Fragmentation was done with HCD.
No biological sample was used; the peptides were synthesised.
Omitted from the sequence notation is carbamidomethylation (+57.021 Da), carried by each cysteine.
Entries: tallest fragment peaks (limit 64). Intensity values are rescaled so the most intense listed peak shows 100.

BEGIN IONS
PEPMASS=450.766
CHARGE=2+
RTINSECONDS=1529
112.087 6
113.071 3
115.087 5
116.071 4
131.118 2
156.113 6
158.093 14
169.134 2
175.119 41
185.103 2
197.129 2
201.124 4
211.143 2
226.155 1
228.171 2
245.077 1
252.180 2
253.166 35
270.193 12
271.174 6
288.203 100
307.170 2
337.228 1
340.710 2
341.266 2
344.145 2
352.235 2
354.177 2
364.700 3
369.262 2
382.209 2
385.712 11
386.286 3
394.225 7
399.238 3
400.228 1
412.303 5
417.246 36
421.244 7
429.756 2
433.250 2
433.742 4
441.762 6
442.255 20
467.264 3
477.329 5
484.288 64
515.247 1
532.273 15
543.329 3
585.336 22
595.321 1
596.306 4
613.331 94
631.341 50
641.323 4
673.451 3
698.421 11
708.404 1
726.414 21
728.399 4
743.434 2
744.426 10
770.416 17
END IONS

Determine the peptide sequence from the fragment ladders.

From precursor m/z 450.766 and charge 2+, the neutral mass comes to 899.517 Da.

With water plus a proton (19.018) as the starting point, the y ladder from the C-terminus reads:
y1 175.119: +156.101 = R
y2 288.203: +113.084 = L/I
y3 417.246: +129.043 = E
y4 532.273: +115.027 = D
y5 631.341: +99.068 = V
End of the y ladder to MH+: 269.18 = maybe L/I + R; order not shown

b ions: N-terminus first, starting mass one proton (1.007):
b2 270.193: +269.186 = maybe L/I + R; order not shown
b3 369.262: +99.069 = V
b4 484.288: +115.026 = D
b5 613.331: +129.043 = E
b6 726.414: +113.083 = L/I
Delta mass, final b ion to full peptide (MH+ minus water): 156.10 = R

Reading, N- to C-terminus: <269.186>VDELR (unresolved stretches are given as masses). Read L as L or I.

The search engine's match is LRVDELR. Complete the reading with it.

LR weighs 269.185, for the gap of 269.186.
Its calculated mass is 899.519 Da, and the precursor gives 899.517.

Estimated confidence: 99%
Fragment ions: 175.12 (y1); 288.20 (y2); 417.25 (y3); 532.27 (y4); 631.34 (y5); 394.23 (y6(2+)); 270.19 (b2); 369.26 (b3); 484.29 (b4); 613.33 (b5); 307.17 (b5(2+)); 726.41 (b6); 158.09 (y1-NH3); 271.17 (y2-NH3); 399.24 (y3-H2O); 515.25 (y4-NH3); 770.42 (y6-NH3); 385.71 (y6-NH3(2+)); 252.18 (b2-H2O); 253.17 (b2-NH3); 352.24 (b3-NH3); 467.26 (b4-NH3); 595.32 (b5-H2O); 596.31 (b5-NH3); 708.40 (b6-H2O); 341.27 (a3); 585.34 (a5); 698.42 (a6); 441.76 (parent-H2O(2+)); 442.26 (parent-NH3(2+)); 245.08 (int. DE); 344.15 (int. VDE); 112.09 (Imm-R-NH3)